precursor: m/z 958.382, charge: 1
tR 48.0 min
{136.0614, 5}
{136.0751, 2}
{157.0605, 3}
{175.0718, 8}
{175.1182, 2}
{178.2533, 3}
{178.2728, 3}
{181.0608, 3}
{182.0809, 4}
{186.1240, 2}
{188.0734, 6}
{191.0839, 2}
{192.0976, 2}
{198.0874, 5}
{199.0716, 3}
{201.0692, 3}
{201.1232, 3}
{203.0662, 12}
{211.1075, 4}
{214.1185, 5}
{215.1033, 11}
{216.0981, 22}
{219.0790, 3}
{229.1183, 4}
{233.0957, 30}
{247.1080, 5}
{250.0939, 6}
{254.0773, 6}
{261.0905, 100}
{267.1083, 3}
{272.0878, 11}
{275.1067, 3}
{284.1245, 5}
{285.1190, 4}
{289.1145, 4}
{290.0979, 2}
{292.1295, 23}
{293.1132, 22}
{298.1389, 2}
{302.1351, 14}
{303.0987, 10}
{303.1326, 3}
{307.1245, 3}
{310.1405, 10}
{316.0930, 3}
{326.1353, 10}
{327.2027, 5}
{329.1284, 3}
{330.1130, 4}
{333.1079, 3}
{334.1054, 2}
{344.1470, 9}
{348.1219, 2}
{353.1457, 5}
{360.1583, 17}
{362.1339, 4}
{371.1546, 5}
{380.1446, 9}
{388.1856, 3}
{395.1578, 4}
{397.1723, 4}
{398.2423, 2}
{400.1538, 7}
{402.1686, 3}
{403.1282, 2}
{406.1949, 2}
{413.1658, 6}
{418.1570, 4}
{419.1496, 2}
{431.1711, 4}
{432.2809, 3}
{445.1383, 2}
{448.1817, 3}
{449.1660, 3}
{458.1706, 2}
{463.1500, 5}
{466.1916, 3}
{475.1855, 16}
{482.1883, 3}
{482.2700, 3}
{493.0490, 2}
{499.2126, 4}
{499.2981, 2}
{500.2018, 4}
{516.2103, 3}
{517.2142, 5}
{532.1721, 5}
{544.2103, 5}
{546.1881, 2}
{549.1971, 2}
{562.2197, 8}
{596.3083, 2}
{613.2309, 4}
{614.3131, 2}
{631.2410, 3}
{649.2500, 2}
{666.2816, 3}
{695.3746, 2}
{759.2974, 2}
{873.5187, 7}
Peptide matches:
1) MEVDSSQY [confident, 99%]
Elemental formula: C39H59N9O17S; Calculated mass: 957.3750 Da; Matched intensity: 47%; Bonds covered: 6 of 7; Protein match: Serine/threonine-protein kinase Nek9 (NEK9, Q8TD19); Protein positions: 270-277; Precursor neutral mass: 957.375 Da; Stretches of unproven order: M1-E2
Labelled peaks: 136.08 = immonium Y; 182.08 = y1; 233.10 = a2; 261.09 = b2; 272.09 = int DSS-H2O; 284.12 = int VDS-H2O; 285.12 = int SSQ-H2O; 290.10 = int DSS; 292.13 = y2-H2O; 302.14 = int VDS; 303.13 = int SSQ; 310.14 = y2; 326.14 = int EVD-H2O; 344.15 = int EVD; 360.16 = b3; 397.17 = y3; 418.16 = int DSSQ; 466.19 = y4-H2O; 475.19 = b4; 544.21 = b5-H2O; 562.22 = b5; 631.24 = b6-H2O; 649.25 = b6; 759.30 = b7-H2O

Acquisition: The analysed material came from Homo sapiens. The peptides under study were measured in the absence of a protease digestion step. The technique used to fragment the peptides was HCD.